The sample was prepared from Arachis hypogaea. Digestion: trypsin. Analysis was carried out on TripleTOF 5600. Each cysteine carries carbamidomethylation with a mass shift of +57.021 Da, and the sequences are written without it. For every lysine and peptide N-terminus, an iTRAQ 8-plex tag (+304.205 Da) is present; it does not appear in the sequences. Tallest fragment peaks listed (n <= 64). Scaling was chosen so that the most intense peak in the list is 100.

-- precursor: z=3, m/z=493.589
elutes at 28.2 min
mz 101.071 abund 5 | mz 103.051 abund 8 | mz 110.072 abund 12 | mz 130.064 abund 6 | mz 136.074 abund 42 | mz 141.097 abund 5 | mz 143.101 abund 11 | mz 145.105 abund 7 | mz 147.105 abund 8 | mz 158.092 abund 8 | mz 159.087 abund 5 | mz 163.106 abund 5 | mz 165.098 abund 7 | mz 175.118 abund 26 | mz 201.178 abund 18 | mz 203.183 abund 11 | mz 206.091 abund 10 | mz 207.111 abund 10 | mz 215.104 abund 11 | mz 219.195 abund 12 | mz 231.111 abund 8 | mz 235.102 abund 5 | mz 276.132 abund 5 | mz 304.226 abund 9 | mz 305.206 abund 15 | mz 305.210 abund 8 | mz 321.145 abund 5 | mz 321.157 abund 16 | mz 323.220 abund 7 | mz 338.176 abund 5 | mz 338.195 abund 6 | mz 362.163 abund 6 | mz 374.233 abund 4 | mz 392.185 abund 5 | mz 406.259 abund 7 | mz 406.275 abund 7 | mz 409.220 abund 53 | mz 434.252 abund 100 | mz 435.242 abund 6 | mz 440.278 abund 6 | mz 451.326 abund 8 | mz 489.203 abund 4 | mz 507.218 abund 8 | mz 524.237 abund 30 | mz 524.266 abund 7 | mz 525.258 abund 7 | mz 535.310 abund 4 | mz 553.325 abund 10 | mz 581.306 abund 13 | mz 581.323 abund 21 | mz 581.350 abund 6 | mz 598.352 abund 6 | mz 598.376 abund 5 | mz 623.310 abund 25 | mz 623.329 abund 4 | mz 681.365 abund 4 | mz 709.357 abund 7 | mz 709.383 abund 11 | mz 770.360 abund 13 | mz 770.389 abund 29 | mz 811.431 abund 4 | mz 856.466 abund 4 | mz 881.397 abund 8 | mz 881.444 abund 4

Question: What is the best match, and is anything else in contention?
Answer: EFQFVDAYR (0.99)

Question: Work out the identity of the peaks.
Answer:
* 434.252 = b1
* 409.220 = y3
* 136.074 = Y immonium
* 524.237 = y4
* 770.389 = y6
* 175.118 = y1
* 623.310 = y5
* 581.323 = b2
* 321.157 = y2-NH3
* 215.104 = int(VD)
* 709.383 = b3
* 553.325 = a2
* 158.092 = y1-NH3
* 507.218 = y4-NH3
* 305.210 = intact tag
* 406.259 = a1
* 101.071 = Q immonium
* 338.176 = y2
* 276.132 = int(FQ)
* 856.466 = b4

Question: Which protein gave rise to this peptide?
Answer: Pantothenate kinase 2 (Ahy_B10g105304, A0A444X7N7), residues 660 to 668; it is shared, with other genes numbering 4.

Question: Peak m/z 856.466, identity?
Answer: The m/z 856.466 peak is b4, meaning the first 4 residues (EFQF), charge 1+.

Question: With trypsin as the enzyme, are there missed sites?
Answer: No site was missed.

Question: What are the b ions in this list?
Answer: b1, b2, b3 and b4.